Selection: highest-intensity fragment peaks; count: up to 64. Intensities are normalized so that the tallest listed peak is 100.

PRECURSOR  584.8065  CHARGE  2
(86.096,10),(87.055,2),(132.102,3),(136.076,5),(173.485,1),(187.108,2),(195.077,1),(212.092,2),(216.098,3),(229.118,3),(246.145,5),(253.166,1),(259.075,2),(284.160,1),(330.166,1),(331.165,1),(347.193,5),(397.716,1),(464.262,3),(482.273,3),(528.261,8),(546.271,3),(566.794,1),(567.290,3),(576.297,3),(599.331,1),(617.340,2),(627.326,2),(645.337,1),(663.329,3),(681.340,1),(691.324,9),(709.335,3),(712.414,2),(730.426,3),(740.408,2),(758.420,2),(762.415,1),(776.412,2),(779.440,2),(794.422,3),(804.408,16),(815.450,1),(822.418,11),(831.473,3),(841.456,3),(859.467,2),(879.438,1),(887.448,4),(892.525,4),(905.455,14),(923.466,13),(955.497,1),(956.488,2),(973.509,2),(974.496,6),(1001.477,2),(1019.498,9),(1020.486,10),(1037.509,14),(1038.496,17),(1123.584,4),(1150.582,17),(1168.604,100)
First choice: EM[Oxidation]LRYITNL
Confidence in the match: almost certain, 99%
Theoretical neutral mass: 1167.5958 Da
Matched intensity: 73%
Bond coverage: 7 of 8
Fragment annotation:
86.096: imm(L/I)
87.055: imm(N)
132.102: y1
136.076: imm(Y)
216.098: internal TN
229.118: y2-NH3
246.145: y2
259.075: b2-H2O
330.166: y3-NH3
347.193: y3
482.273: b4-CH4SO
528.261: b4-H2O
546.271: b4
576.297: parent-NH3^2
645.337: b5-CH4SO
681.340: a5
691.324: b5-H2O
709.335: b5
758.420: b6-CH4SO
762.415: y6-NH3
779.440: y6
794.422: a6
804.408: b6-H2O
822.418: b6
859.467: b7-CH4SO
892.525: y7
905.455: b7-H2O
923.466: b7
973.509: b8-CH4SO
1019.498: b8-H2O
1020.486: b8-NH3
1037.509: b8
1168.604: parent

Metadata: Sample organism: Homo sapiens. Experimental condition: run type: fraction series; strain: SK-N-MC expressing HLA-A*02:01; material: cells; health: Ewing sarcoma; treatment: untreated; extract: HLA class I peptides (bb7.2 immunoprecipitation); fraction: 7. These are peptides measured without any protease digest. Instrument used: Orbitrap Fusion.